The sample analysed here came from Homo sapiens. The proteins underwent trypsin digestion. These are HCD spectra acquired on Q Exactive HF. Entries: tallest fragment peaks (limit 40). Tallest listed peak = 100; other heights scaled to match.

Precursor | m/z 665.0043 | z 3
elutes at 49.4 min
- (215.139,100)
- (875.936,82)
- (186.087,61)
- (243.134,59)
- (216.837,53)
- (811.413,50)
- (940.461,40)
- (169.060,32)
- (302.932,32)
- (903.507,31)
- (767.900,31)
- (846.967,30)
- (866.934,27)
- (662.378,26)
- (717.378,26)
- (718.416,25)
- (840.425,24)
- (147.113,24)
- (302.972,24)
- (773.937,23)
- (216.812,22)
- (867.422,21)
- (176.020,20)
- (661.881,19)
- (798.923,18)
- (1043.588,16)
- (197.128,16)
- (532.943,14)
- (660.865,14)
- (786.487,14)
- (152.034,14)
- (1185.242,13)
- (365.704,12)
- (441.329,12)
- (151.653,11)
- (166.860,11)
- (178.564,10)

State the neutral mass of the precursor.
1991.991 Da. Working: subtract the proton mass 1.00728 from the m/z, then multiply by 3.

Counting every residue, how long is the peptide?
Number of residues: 16.

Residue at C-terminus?
Lysine [K].

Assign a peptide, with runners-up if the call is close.
  LEESTNYNQQLRQELK: 99%

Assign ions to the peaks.
147.11 → y1
215.14 → a2
243.13 → b2
717.38 → y11²⁺
767.90 → y12²⁺
786.49 → y6
811.41 → y13²⁺
866.93 → y14-H2O²⁺
867.42 → b14²⁺
875.94 → y14²⁺
940.46 → y15²⁺

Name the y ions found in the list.
y1, y6, y11, y12, y13, y14 and y15.

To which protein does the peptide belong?
Girdin (CCDC88A, Q3V6T2), residues 983 to 998.